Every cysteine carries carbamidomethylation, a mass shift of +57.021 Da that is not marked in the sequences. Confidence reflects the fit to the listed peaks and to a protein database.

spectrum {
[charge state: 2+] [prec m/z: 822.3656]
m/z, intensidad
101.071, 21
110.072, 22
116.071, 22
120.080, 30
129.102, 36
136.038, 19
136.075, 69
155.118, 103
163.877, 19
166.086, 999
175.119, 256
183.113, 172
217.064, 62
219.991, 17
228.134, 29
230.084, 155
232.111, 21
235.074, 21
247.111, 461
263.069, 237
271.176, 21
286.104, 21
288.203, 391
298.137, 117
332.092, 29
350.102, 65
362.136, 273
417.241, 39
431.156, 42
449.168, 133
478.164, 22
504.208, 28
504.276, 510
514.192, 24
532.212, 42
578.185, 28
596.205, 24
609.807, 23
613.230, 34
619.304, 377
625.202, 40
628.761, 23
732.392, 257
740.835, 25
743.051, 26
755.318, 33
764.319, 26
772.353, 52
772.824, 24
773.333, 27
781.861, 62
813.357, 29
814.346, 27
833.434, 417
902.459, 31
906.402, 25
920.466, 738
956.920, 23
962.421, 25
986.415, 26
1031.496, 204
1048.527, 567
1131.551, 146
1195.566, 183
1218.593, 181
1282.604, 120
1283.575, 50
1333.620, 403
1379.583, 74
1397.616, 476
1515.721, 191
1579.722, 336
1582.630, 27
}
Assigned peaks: 920.466: y8; 1048.527: y9; 504.276: y4; 1397.616: y12; 247.111: b2; 833.434: y7; 1333.620: y12-CH4SO; 288.203: y2; 619.304: y5; 362.136: b3; 732.392: y6; 175.119: y1; 263.069: internal M(ox)D; 1031.496: y9-NH3; 1195.566: y10; 1218.593: y11-CH4SO; 183.113: b2-CH4SO; 449.168: b4; 1282.604: y11; 298.137: b3-CH4SO; 350.102: internal M(ox)DS; 217.064: internal SM(ox)-H2O; 431.156: b4-H2O; 417.241: y3; 902.459: y8-H2O; 332.092: internal M(ox)DS-H2O; 813.357: prec-H2O²⁺; 578.185: b5-H2O; 764.319: y13-NH3²⁺; 740.835: y13-CH4SO²⁺; 772.824: y13²⁺; 596.205: b5; 271.176: y2-NH3; 101.071: Q immonium; 235.074: internal SM(ox)
Best hit: VM(ox)DSM(ox)QSTLDSEIR (99%)
Elemental formula: C64H110N18O28S2; Error: -0.7 ppm

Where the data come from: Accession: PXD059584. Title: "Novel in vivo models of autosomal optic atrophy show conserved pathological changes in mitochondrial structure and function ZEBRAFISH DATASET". The material is from Danio rerio. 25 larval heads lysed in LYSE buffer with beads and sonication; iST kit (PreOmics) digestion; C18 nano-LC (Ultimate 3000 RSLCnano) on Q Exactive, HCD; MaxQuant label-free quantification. The sample: material: larval heads. Digestion enzyme: trypsin. Mass spectrometer: Q Exactive. Where isotope peaks gave a fragment's charge, it was converted to its singly charged m/z.